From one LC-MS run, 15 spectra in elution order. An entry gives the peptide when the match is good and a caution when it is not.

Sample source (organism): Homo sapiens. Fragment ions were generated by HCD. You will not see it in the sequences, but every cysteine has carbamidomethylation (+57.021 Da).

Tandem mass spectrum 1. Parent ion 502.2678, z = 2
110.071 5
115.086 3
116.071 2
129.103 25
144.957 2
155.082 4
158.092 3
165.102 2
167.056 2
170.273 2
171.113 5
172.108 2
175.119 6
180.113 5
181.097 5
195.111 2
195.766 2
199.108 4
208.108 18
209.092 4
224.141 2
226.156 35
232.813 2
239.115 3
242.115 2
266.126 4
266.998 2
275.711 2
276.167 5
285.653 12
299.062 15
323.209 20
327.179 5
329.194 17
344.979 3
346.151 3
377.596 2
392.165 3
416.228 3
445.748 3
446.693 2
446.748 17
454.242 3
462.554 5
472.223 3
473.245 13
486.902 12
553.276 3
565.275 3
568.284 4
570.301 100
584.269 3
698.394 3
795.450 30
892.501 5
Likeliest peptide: [Gln->pyro-Glu]-QPPKPGSPGR
How sure: 90%
From protein: Coiled-coil domain-containing protein 97 (CCDC97, Q96F63)
Marked peaks: 175.119 y1, 329.194 y3, 416.228 y4, 473.245 y5, 570.301 y6, 285.653 y6++, 698.394 y7, 795.450 y8, 892.501 y9, 446.748 y9++, 209.092 b2, 158.092 y1-NH3, 553.276 y6-NH3, 181.097 a2, 155.082 PG internal, 195.111 PP internal, 226.156 PK internal, 242.115 PGS internal, 323.209 PPK internal

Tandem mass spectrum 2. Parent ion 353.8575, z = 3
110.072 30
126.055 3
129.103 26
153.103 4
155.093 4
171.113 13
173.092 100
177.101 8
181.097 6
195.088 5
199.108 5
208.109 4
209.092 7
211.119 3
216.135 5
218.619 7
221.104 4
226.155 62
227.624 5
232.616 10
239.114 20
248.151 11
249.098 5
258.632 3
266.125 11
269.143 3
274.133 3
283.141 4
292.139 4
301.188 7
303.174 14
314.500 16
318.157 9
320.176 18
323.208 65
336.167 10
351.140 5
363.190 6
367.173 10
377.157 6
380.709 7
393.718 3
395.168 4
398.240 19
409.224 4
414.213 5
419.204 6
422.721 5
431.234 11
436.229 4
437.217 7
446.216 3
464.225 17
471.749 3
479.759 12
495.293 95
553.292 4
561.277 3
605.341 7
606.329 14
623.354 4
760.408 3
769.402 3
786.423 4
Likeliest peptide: TPTHQPPKPG
How sure: 99%
From protein: Coiled-coil domain-containing protein 97 (CCDC97, Q96F63)
Marked peaks: 173.092 y2, 301.188 y3, 398.240 y4, 495.293 y5, 248.151 y5++, 623.354 y6, 760.408 y7, 380.709 y7++, 431.234 y8++, 479.759 y9++, 320.176 y9+++, 199.108 b2, 437.217 b4, 283.141 b5++, 606.329 y6-NH3, 422.721 y8-NH3++, 181.097 b2-H2O, 419.204 b4-H2O, 274.133 b5-H2O++, 171.113 a2, 211.119 TH-CO internal, 221.104 TH-H2O internal, 226.155 PK internal, 239.114 TH internal, 266.125 HQ internal, 318.157 PTH-H2O internal, 323.208 PPK internal, 336.167 PTH internal, 367.173 THQ internal, 464.225 PTHQ internal, 561.277 PTHQP internal, 110.072 immonium H

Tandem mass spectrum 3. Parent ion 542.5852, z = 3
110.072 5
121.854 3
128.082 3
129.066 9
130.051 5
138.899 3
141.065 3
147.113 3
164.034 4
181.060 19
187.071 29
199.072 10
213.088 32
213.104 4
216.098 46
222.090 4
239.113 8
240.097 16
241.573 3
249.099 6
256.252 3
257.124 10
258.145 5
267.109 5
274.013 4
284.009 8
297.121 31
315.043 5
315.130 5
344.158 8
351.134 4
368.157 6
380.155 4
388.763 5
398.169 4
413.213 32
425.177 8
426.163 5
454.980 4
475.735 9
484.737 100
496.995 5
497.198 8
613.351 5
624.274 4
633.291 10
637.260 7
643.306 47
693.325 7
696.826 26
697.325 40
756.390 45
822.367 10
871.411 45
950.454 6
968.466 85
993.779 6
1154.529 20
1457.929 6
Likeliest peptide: SQQQGEPDLTEHEK
How sure: 99%
From protein: Coiled-coil domain-containing protein 97 (CCDC97, Q96F63)
Marked peaks: 147.113 y1, 413.213 y3, 643.306 y5, 756.390 y6, 871.411 y7, 968.466 y8, 484.737 y8++, 1154.529 y10, 216.098 b2, 344.158 b3, 258.145 y2-H2O, 950.454 y8-H2O, 475.735 y8-H2O++, 633.291 y11-NH3++, 696.826 y12-H2O++, 697.325 y12-NH3++, 199.072 b2-NH3, 187.071 GE internal, 213.088 PD internal, 239.113 EH-CO internal, 249.099 EH-H2O internal, 257.124 QQ internal, 267.109 EH internal, 297.121 QGE-H2O internal, 315.130 QGE internal, 368.157 TEH internal, 497.198 TEHE internal, 693.325 PDLTEH internal, 110.072 immonium H

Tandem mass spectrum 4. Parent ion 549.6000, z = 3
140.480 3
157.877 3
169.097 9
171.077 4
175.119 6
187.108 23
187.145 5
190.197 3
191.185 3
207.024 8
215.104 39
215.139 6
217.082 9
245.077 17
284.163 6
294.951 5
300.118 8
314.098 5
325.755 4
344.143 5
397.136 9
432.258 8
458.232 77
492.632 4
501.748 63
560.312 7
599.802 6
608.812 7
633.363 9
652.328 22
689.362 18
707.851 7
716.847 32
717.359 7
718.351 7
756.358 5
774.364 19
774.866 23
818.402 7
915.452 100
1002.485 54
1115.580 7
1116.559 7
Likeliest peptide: VDESTLSPEEQKER
How sure: 99%
From protein: Splicing factor 3B subunit 1 (SF3B1, O75533)
Marked peaks: 175.119 y1, 432.258 y3, 560.312 y4, 689.362 y5, 818.402 y6, 915.452 y7, 458.232 y7++, 1002.485 y8, 501.748 y8++, 1115.580 y9, 608.812 y10++, 652.328 y11++, 716.847 y12++, 774.364 y13++, 215.104 b2, 344.143 b3, 599.802 y10-H2O++, 707.851 y12-H2O++, 187.108 a2, 187.145 TL-CO internal, 215.139 TL internal, 217.082 ES internal, 245.077 DE internal, 774.866 y13++ isotope

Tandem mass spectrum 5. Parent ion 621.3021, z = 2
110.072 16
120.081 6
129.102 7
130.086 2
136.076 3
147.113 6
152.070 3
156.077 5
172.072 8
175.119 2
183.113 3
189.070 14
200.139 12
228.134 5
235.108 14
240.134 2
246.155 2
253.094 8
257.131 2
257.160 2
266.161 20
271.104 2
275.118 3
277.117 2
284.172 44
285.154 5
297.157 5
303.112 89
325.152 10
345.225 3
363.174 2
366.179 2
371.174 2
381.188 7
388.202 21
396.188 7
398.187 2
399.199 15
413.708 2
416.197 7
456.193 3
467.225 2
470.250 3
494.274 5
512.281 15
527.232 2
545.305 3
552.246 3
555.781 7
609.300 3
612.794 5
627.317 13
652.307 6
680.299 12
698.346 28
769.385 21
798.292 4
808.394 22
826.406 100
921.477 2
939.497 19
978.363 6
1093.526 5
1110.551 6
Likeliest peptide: MGNLGAADIDHK
How sure: 99%
From protein: Splicing factor 3B subunit 1 (SF3B1, O75533)
Marked peaks: 147.113 y1, 284.172 y2, 399.199 y3, 512.281 y4, 627.317 y5, 698.346 y6, 769.385 y7, 826.406 y8, 413.708 y8++, 939.497 y9, 470.250 y9++, 1110.551 y11, 555.781 y11++, 189.070 b2, 303.112 b3, 416.197 b4, 129.102 y1-H2O, 130.086 y1-NH3, 266.161 y2-H2O, 381.188 y3-H2O, 494.274 y4-H2O, 609.300 y5-H2O, 808.394 y8-H2O, 921.477 y9-H2O, 1093.526 y11-NH3, 398.187 b4-H2O, 456.193 b5-NH3, 527.232 b6-NH3, 275.118 a3, 388.202 a4, 612.794 p-NH3++, 172.072 GN internal, 200.139 NL-CO internal, 228.134 NL internal, 253.094 DH internal, 285.154 GNL internal, 366.179 IDH internal, 110.072 immonium H

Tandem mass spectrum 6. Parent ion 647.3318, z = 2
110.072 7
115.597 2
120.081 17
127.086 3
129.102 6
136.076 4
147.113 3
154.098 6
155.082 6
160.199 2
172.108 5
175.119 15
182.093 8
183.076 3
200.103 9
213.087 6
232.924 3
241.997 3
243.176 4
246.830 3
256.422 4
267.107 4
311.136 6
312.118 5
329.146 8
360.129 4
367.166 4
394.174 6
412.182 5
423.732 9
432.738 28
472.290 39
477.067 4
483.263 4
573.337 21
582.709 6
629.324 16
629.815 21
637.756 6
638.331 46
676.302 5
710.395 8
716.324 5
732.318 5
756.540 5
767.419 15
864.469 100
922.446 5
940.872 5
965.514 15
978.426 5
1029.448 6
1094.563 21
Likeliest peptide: QAETPGHTPSLR
How sure: 99%
From protein: Splicing factor 3B subunit 1 (SF3B1, O75533)
Marked peaks: 175.119 y1, 472.290 y4, 573.337 y5, 710.395 y6, 767.419 y7, 864.469 y8, 432.738 y8++, 965.514 y9, 483.263 y9++, 1094.563 y10, 200.103 b2, 329.146 b3, 423.732 y8-H2O++, 182.093 b2-H2O, 183.076 b2-NH3, 311.136 b3-H2O, 312.118 b3-NH3, 412.182 b4-H2O, 172.108 a2, 638.331 p-H2O++, 127.086 PG-CO internal, 155.082 PG internal, 110.072 immonium H

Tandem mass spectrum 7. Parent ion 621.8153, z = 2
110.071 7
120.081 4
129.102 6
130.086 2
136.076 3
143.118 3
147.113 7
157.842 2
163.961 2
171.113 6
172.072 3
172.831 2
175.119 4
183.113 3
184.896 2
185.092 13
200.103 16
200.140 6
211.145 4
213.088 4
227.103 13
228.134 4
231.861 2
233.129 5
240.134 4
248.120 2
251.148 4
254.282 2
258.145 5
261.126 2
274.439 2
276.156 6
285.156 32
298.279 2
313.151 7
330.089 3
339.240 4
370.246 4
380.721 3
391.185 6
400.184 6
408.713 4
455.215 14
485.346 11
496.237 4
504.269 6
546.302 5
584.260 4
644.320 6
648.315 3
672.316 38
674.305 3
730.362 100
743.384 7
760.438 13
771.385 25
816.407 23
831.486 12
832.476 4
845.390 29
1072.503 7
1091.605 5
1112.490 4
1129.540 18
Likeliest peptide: IGNLDPEIDEK
How sure: 99%
From protein: Splicing factor 3B subunit 4 (SF3B4, Q15427)
Marked peaks: 147.113 y1, 276.156 y2, 391.185 y3, 504.269 y4, 730.362 y6, 845.390 y7, 1129.540 y10, 171.113 b2, 285.156 b3, 129.102 y1-H2O, 130.086 y1-NH3, 258.145 y2-H2O, 496.237 b5-NH3, 143.118 a2, 172.072 GN internal, 185.092 DP-CO internal, 200.140 NL-CO internal, 213.088 DP internal, 227.103 PE internal, 228.134 NL internal, 400.184 GNLD internal, 455.215 LDPE internal, 584.260 PEIDE internal

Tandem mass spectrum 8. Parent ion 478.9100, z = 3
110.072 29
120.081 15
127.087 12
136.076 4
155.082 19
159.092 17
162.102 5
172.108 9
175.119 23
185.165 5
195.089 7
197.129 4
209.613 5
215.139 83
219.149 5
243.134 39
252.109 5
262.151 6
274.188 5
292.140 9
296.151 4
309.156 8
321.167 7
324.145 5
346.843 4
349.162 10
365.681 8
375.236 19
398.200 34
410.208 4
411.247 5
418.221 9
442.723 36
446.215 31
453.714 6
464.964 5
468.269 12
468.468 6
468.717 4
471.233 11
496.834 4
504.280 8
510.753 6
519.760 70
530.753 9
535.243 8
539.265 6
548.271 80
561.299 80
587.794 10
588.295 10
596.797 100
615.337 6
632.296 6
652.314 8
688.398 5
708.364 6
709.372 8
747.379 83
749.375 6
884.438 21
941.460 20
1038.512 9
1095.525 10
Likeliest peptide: IEPGPGHWGELSR
How sure: 99%
From protein: Coiled-coil domain-containing protein 97 (CCDC97, Q96F63)
Marked peaks: 175.119 y1, 262.151 y2, 375.236 y3, 504.280 y4, 561.299 y5, 747.379 y6, 884.438 y7, 442.723 y7++, 941.460 y8, 471.233 y8++, 1038.512 y9, 519.760 y9++, 1095.525 y10, 548.271 y10++, 596.797 y11++, 398.200 y11+++, 243.134 b2, 365.681 y6-NH3++, 510.753 y9-H2O++, 539.265 y10-H2O++, 587.794 y11-H2O++, 652.314 y12-H2O++, 215.139 a2, 127.087 PG-CO internal, 155.082 PG internal, 195.089 GH internal, 292.140 PGH internal, 296.151 HW-CO internal, 309.156 PGPG internal, 324.145 HW internal, 349.162 GPGH internal, 446.215 PGPGH internal, 535.243 PGHWG internal, 632.296 PGPGHW internal, 110.072 immonium H, 159.092 immonium W, 588.295 y11-H2O++ isotope

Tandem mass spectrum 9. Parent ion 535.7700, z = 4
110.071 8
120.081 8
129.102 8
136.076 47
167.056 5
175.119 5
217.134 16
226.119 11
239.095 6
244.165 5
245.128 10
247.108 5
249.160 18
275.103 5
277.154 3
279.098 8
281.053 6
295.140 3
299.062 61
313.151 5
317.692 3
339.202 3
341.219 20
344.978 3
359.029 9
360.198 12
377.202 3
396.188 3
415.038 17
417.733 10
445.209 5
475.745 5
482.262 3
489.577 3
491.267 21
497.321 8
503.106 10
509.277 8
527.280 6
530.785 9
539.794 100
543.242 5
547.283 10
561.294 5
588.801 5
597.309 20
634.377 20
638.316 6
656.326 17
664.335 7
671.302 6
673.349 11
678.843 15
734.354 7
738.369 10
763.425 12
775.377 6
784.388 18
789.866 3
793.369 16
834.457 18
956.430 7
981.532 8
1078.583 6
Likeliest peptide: IPQSTEQYDPFAEHRPPK
How sure: 99%
From protein: Splicing factor 3B subunit 1 (SF3B1, O75533)
Marked peaks: 244.165 y2, 341.219 y3, 497.321 y4, 249.160 y4++, 634.377 y5, 317.692 y5++, 763.425 y6, 834.457 y7, 417.733 y7++, 981.532 y8, 491.267 y8++, 1078.583 y9, 539.794 y9++, 360.198 y9+++, 597.309 y10++, 678.843 y11++, 339.202 b3, 527.280 b5, 656.326 b6, 784.388 b7, 129.102 y1-H2O, 482.262 y8-H2O++, 530.785 y9-H2O++, 588.801 y10-NH3++, 734.354 y12-NH3++, 509.277 b5-H2O, 638.316 b6-H2O, 217.134 PF-CO internal, 226.119 PQ internal, 245.128 PF internal, 279.098 YD internal, 295.140 PQS-H2O internal, 313.151 PQS internal, 445.209 PFAE internal, 543.242 PQSTE internal, 671.302 PQSTEQ internal, 738.369 PFAEHR internal, 110.071 immonium H, 120.081 immonium F, 136.076 immonium Y

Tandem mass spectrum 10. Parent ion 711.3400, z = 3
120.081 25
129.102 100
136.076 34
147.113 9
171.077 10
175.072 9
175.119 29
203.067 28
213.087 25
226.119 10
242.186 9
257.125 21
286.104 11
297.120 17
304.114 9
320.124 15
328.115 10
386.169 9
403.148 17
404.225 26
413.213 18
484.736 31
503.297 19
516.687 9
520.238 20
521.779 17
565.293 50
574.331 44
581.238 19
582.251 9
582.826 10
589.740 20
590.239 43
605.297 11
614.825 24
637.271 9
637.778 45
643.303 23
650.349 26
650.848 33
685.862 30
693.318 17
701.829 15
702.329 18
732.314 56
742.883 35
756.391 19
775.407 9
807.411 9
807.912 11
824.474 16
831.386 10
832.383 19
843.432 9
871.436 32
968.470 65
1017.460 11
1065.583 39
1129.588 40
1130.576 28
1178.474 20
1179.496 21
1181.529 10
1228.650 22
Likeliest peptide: SDTSGAENAAVSAM[Oxidation]LHAVAASR
How sure: 99%
From protein: Coiled-coil domain-containing protein 97 (CCDC97, Q96F63)
Marked peaks: 175.119 y1, 404.225 y4, 503.297 y5, 574.331 y6, 824.474 y8, 521.779 y10++, 1129.588 y11, 565.293 y11++, 1228.650 y12, 614.825 y12++, 650.349 y13++, 685.862 y14++, 742.883 y15++, 807.411 y16++, 871.436 y18++, 203.067 b2, 304.114 b3, 1065.583 y11-CH4SO, 582.826 y12-CH4SO++, 775.407 y16-CH4SO++, 286.104 b3-H2O, 175.072 a2, 257.125 NAA internal, 386.169 AENA internal, 650.848 y13++ isotope, 807.912 y16++ isotope

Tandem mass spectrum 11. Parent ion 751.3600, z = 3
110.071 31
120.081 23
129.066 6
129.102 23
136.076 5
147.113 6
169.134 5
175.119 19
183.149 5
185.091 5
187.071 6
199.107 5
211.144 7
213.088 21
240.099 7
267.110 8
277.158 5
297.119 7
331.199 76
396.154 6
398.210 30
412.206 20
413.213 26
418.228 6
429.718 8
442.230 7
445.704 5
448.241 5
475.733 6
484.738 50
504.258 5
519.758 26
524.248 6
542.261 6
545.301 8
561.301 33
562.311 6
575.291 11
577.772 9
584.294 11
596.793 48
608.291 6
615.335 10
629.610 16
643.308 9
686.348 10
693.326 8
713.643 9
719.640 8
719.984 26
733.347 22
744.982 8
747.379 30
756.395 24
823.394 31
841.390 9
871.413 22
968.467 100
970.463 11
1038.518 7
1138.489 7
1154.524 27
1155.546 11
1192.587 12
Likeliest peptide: RLPVCSQQ[Deamidated]QGEPDLTEHEK
How sure: 45%
Competing matches: RLPVCSQ[Deamidated]QQGEPDLTEHEK [40%]; RLPVCSQQQ[Deamidated]GEPDLTEHEK [10%]
Localization is not certain.
From protein: Coiled-coil domain-containing protein 97 (CCDC97, Q96F63)
Marked peaks, assuming the first: 147.113 y1, 413.213 y3, 542.261 y4, 643.308 y5, 756.395 y6, 871.413 y7, 968.467 y8, 484.738 y8++, 1154.524 y10, 577.772 y10++, 970.463 b8, 1155.546 b10, 129.102 y1-H2O, 524.248 y4-H2O, 475.733 y8-H2O++, 175.119 b3-H2O++, 396.154 EHE internal, 110.071 immonium H

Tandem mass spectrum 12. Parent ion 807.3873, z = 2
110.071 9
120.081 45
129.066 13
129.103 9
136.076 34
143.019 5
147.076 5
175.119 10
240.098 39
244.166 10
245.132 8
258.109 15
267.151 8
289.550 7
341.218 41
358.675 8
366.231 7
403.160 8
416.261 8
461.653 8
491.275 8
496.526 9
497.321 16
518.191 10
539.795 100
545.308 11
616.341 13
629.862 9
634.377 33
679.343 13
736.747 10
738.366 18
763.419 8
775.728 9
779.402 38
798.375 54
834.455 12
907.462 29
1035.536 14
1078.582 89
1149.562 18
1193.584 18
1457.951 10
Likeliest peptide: EQYDPFAEHRPPK
How sure: 99%
From protein: Splicing factor 3B subunit 1 (SF3B1, O75533)
Marked peaks: 244.166 y2, 341.218 y3, 497.321 y4, 634.377 y5, 763.419 y6, 834.455 y7, 1078.582 y9, 539.795 y9++, 258.109 b2, 129.103 y1-H2O, 240.098 b2-H2O, 403.160 b3-H2O, 518.191 b4-H2O, 798.375 p-H2O++, 738.366 PFAEHR internal, 110.071 immonium H, 120.081 immonium F, 136.076 immonium Y

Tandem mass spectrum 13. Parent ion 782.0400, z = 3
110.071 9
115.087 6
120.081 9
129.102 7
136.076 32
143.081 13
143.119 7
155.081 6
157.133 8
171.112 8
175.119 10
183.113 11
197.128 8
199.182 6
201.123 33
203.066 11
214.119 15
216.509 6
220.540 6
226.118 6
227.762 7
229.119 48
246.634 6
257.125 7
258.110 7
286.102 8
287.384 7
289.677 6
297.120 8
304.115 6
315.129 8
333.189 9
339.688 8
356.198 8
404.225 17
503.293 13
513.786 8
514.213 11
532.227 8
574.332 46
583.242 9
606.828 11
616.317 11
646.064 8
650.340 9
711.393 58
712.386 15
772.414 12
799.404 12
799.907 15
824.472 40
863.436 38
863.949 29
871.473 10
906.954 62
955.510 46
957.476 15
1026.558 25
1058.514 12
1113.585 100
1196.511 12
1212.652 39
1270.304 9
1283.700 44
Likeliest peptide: LDSDTSGAENAAVSAMLHAVAASR
How sure: 90%
From protein: Coiled-coil domain-containing protein 97 (CCDC97, Q96F63)
Marked peaks: 175.119 y1, 333.189 y3, 404.225 y4, 503.293 y5, 574.332 y6, 711.393 y7, 356.198 y7++, 824.472 y8, 955.510 y9, 1026.558 y10, 513.786 y10++, 1113.585 y11, 1212.652 y12, 606.828 y12++, 1283.700 y13, 799.404 y16++, 863.436 y18++, 906.954 y19++, 957.476 y20++, 1058.514 y22++, 229.119 b2, 532.227 b5, 514.213 b5-H2O, 201.123 a2, 115.087 AA-CO internal, 143.081 AA internal, 143.119 AV-CO internal, 171.112 AV internal, 203.066 DS internal, 257.125 NAA internal, 258.110 GAE internal, 286.102 SDT-H2O internal, 297.120 AEN-H2O internal, 304.115 SDT internal, 315.129 AEN internal, 110.071 immonium H, 799.907 y16++ isotope

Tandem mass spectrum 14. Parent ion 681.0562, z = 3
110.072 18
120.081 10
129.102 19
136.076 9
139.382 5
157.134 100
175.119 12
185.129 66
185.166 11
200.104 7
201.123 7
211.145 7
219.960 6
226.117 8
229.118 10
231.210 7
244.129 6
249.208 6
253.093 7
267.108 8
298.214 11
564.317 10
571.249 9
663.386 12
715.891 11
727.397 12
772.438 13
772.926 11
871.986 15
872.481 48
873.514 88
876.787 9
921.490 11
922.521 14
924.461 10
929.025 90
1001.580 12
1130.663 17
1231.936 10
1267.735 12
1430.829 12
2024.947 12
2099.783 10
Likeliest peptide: AILAQ[Deamidated]LYHEKPLVFLER
How sure: 99%
From protein: Coiled-coil domain-containing protein 97 (CCDC97, Q96F63)
Marked peaks: 175.119 y1, 564.317 y4, 663.386 y5, 873.514 y7, 1130.663 y9, 1267.735 y10, 715.891 y11++, 772.438 y12++, 872.481 y14++, 929.025 y15++, 185.129 b2, 298.214 b3, 157.134 a2, 211.145 PL internal, 267.108 HE internal, 110.072 immonium H, 120.081 immonium F, 136.076 immonium Y

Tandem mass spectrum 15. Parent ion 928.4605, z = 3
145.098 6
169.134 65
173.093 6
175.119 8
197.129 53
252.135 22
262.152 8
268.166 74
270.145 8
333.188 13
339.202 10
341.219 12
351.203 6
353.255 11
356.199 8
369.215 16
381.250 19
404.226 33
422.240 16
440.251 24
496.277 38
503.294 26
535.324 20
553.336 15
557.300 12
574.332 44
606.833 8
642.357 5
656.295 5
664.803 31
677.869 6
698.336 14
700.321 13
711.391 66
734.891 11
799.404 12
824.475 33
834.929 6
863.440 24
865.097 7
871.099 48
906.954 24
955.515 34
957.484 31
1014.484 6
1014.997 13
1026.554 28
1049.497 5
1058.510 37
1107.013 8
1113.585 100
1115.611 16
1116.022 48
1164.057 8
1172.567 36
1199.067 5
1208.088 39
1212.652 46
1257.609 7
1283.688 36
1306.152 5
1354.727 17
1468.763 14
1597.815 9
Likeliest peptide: ATPVALDSDTSGAENAAVSAMLHAVAASR
How sure: 99%
From protein: Coiled-coil domain-containing protein 97 (CCDC97, Q96F63)
Marked peaks: 175.119 y1, 262.152 y2, 333.188 y3, 404.226 y4, 503.294 y5, 574.332 y6, 711.391 y7, 356.199 y7++, 824.475 y8, 955.515 y9, 1026.554 y10, 1113.585 y11, 557.300 y11++, 1212.652 y12, 606.833 y12++, 1283.688 y13, 1354.727 y14, 677.869 y14++, 1468.763 y15, 734.891 y15++, 1597.815 y16, 799.404 y16++, 834.929 y17++, 863.440 y18++, 906.954 y19++, 957.484 y20++, 1014.997 y21++, 1116.022 y23++, 1172.567 y24++, 1208.088 y25++, 1257.609 y26++, 1306.152 y27++, 871.099 y27+++, 173.093 b2, 270.145 b3, 369.215 b4, 440.251 b5, 553.336 b6, 1058.510 b11, 1049.497 y22-H2O++, 1107.013 y23-H2O++, 1164.057 y24-NH3++, 252.135 b3-H2O, 351.203 b4-H2O, 422.240 b5-H2O, 535.324 b6-H2O, 145.098 a2, 341.219 a4, 169.134 PV-CO internal, 197.129 PV internal, 268.166 PVA internal, 381.250 PVAL internal, 496.277 PVALD internal